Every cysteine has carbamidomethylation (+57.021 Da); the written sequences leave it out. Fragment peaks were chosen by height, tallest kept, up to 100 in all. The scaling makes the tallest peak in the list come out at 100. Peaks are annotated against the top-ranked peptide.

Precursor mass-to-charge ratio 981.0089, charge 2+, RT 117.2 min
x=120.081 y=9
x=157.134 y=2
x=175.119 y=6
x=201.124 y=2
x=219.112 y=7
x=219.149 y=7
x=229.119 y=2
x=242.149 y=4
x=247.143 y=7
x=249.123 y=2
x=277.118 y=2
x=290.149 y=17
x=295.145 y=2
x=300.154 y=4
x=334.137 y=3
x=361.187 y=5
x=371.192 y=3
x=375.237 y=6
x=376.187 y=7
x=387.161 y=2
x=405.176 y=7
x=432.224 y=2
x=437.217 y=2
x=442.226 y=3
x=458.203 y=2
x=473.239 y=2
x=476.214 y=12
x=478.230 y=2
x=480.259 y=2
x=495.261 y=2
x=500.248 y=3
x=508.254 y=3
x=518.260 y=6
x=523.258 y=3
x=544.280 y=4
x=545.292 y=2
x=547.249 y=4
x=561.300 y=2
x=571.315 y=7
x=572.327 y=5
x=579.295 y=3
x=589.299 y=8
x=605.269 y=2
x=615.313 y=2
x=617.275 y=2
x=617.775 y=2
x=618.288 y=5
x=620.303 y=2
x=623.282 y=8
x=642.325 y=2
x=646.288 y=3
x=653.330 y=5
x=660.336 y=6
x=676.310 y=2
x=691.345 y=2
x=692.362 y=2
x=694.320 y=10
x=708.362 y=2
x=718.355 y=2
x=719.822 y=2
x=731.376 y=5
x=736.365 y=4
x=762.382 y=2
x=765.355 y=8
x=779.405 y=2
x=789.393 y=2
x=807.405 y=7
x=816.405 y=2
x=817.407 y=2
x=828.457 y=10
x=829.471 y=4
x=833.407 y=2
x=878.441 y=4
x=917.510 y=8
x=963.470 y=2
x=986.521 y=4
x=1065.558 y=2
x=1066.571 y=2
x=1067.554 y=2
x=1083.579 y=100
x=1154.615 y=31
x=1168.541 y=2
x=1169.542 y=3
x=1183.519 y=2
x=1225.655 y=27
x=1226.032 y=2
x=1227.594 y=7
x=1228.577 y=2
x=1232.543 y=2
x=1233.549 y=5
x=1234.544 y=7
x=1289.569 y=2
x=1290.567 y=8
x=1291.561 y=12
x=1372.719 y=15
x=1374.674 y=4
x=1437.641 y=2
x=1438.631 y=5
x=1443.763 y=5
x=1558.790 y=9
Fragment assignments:
m/z 120.081: imm. F
m/z 175.119: y(1)
m/z 201.124: SL internal
m/z 219.112: b(2)
m/z 229.119: ID internal
m/z 290.149: b(3)
m/z 300.154: AID internal
m/z 334.137: DAF internal
m/z 361.187: AFAA internal
m/z 371.192: AAID internal
m/z 375.237: y(3)
m/z 405.176: DAFA internal
m/z 500.248: b(5)-H2O
m/z 518.260: b(5)
m/z 561.300: a(6)
m/z 589.299: b(6)
m/z 718.355: b(7)-H2O
m/z 736.365: b(7)
m/z 779.405: a(8)
m/z 789.393: b(8)-H2O
m/z 807.405: b(8)
m/z 828.457: y(7)
m/z 878.441: b(9)
m/z 986.521: y(9)
m/z 1065.558: y(10)-H2O
m/z 1066.571: y(10)-H2O iso1
m/z 1083.579: y(10)
m/z 1154.615: y(11)
m/z 1225.655: y(12)
m/z 1372.719: y(13)
m/z 1443.763: y(14)
m/z 1558.790: y(15)
Sequence: FAAIDAFAAPGTPLNESLR 99%
Mods: none
Formula: C89H137N23O27
Mass error: -1.1 ppm
Bond coverage: 12 of 18
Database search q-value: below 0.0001
Measured neutral mass: 1960.003 Da
Stretches of unproven order: F1-A2, G11-T12, P13-E16, S17-L18
Likely interfering peptide: FVEFFGPGM(ox)DNMPLADR (2+), giving b(2) 247.143, b(3) 376.187, b(4) 523.258, y(7) 816.405, y(11) 1232.543, y(12) 1289.569

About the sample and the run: The digest was prepared with trypsin. Setup: Orbitrap Exploris 480, HCD.